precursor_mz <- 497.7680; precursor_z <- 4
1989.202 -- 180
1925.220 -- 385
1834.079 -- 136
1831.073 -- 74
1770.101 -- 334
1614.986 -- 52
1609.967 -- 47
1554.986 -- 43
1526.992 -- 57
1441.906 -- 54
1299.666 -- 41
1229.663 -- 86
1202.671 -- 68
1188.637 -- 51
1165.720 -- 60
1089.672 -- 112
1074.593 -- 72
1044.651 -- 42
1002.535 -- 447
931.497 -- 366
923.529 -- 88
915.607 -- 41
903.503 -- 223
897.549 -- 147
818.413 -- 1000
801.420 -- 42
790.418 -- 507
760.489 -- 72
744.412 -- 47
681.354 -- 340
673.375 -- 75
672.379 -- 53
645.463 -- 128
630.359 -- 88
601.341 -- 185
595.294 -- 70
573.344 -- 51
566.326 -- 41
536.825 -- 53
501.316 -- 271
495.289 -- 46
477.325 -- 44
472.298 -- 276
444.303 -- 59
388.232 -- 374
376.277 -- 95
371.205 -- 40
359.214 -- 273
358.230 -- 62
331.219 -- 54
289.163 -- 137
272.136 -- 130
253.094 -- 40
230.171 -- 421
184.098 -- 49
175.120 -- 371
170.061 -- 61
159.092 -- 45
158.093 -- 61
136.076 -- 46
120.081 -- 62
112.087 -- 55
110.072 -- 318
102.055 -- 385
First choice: [+229.1629]-QHADHLALNEEIVNR, almost certain, 99%
Modified residues: a TMT 6/10/11-plex tag on the N-terminus
Chemical formula: C82[13C]4H139N26[15N]O27
Precursor mass error: -0.5 ppm
Explained intensity: 60%
Bonds covered: 13 of 14
Neutral mass: 1987.043 Da
Residues the ladder does not order: L8-N9
Peak labels:
m/z 102.055: immonium E
m/z 110.072: immonium H
m/z 112.087: immonium R-NH3
m/z 158.093: y1-NH3
m/z 175.120: y1
m/z 230.171: cleaved tag
m/z 253.094: internal-DH
m/z 272.136: y2-NH3
m/z 289.163: y2
m/z 358.230: b1
m/z 371.205: y3-NH3
m/z 388.232: y3
m/z 495.289: b2
m/z 501.316: y4
m/z 566.326: b3
m/z 630.359: y5
m/z 681.354: b4
m/z 790.418: a5
m/z 818.413: b5
m/z 903.503: a6
m/z 931.497: b6
m/z 1002.535: b7
m/z 1229.663: b9

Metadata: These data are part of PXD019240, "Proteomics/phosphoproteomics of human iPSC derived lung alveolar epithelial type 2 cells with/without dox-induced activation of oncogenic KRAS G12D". Taxon: Homo sapiens. Sample conditions: strain: iPSC line with NKX2-1 GFP and SFTPC tdTomato reporters; material: iPSC-derived alveolar epithelial type 2 cells; genotype: doxycycline-inducible KRAS G12D in AAVS1; extract: whole proteome; tmt mix: doxycycline vs vehicle. The protease used was trypsin. MS used: Q Exactive HF-X. Multiply charged fragments may be listed at their singly charged m/z, since the data were charge-deconvoluted.